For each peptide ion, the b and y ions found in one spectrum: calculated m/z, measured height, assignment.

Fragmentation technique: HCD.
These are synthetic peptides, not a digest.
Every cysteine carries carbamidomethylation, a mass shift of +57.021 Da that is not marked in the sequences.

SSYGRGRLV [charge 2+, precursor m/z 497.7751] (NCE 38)
peak_mz:118.09 y:19 ion:y1
peak_mz:175.07 y:74 ion:b2
peak_mz:231.17 y:17 ion:y2
peak_mz:300.70 y:4 ion:y5²⁺
peak_mz:329.21 y:11 ion:y6²⁺
peak_mz:338.13 y:2 ion:b3
peak_mz:382.69 y:100 ion:b7²⁺
peak_mz:387.27 y:6 ion:y3
peak_mz:410.74 y:19 ion:y7²⁺
peak_mz:439.24 y:40 ion:b8²⁺
peak_mz:444.29 y:66 ion:y4
peak_mz:454.26 y:15 ion:y8²⁺
peak_mz:551.26 y:11 ion:b5
peak_mz:608.28 y:4 ion:b6
peak_mz:657.42 y:4 ion:y6
peak_mz:820.48 y:4 ion:y7

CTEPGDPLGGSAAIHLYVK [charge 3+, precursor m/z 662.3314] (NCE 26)
peak_mz:147.11 y:3 ion:y1
peak_mz:246.18 y:2 ion:y2
peak_mz:262.09 y:16 ion:b2
peak_mz:391.13 y:17 ion:b3
peak_mz:409.24 y:4 ion:y3
peak_mz:522.33 y:3 ion:y4
peak_mz:558.31 y:9 ion:y11²⁺
peak_mz:614.86 y:2 ion:y12²⁺
peak_mz:659.39 y:7 ion:y5
peak_mz:660.23 y:11 ion:b6
peak_mz:663.38 y:30 ion:y13²⁺
peak_mz:720.90 y:2 ion:y14²⁺
peak_mz:749.41 y:6 ion:y15²⁺
peak_mz:757.28 y:2 ion:b7
peak_mz:772.47 y:4 ion:y6
peak_mz:797.93 y:100 ion:y16²⁺
peak_mz:843.51 y:6 ion:y7
peak_mz:862.45 y:12 ion:y17²⁺
peak_mz:870.37 y:3 ion:b8
peak_mz:912.98 y:2 ion:y18²⁺
peak_mz:914.55 y:4 ion:y8
peak_mz:1001.58 y:3 ion:y9
peak_mz:1058.60 y:6 ion:y10
peak_mz:1115.62 y:17 ion:y11
peak_mz:1325.76 y:3 ion:y13

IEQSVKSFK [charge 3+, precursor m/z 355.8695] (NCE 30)
peak_mz:147.11 y:90 ion:y1
peak_mz:255.16 y:6 ion:y4²⁺
peak_mz:294.18 y:23 ion:y2
peak_mz:304.69 y:5 ion:y5²⁺
peak_mz:348.21 y:16 ion:y6²⁺
peak_mz:381.21 y:75 ion:y3
peak_mz:412.24 y:6 ion:y7²⁺
peak_mz:460.25 y:6 ion:b8²⁺
peak_mz:476.76 y:18 ion:y8²⁺
peak_mz:509.31 y:59 ion:y4
peak_mz:608.38 y:20 ion:y5
peak_mz:695.41 y:100 ion:y6

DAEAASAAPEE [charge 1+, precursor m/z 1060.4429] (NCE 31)
peak_mz:187.07 y:7 ion:b2
peak_mz:277.10 y:6 ion:y2
peak_mz:316.11 y:17 ion:b3
peak_mz:374.16 y:100 ion:y3
peak_mz:387.15 y:32 ion:b4
peak_mz:445.19 y:36 ion:y4
peak_mz:458.19 y:34 ion:b5
peak_mz:545.22 y:18 ion:b6
peak_mz:616.26 y:30 ion:b7
peak_mz:687.29 y:18 ion:b8